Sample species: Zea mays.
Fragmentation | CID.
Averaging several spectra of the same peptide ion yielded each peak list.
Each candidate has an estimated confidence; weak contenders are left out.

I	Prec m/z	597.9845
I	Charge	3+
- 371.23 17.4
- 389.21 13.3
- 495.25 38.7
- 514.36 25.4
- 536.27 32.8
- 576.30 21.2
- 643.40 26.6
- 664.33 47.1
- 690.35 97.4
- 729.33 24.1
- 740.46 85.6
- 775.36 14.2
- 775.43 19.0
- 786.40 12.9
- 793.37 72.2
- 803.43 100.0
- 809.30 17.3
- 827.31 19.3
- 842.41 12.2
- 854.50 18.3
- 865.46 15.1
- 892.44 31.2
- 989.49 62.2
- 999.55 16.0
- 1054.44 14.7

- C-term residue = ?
  Arginine [R].

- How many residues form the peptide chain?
  A total of 15 residues.

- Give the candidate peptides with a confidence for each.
  VHPLENLPVEQFVDR
Certainty: 99%

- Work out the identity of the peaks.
  389.21 is y3, 536.27 is y4, 664.33 is y5, 793.37 is y6, 892.44 is y7, 989.49 is y8, 495.25 is y8++, 576.30 is b5, 690.35 is b6, 803.43 is b7, 999.55 is b9, 775.36 is y6-H2O, 786.40 is b7-NH3, 775.43 is a7

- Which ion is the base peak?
  For m/z 803.43, the assignment is b7: the first 7 residues (VHPLENL), charge 1+.

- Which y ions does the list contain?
  y3, y4, y5, y6, y7 and y8.

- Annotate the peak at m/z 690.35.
  The signal at m/z 690.35 corresponds to b6, namely the first 6 residues (VHPLEN), charge 1+.

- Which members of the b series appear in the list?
  b5, b6, b7 and b9.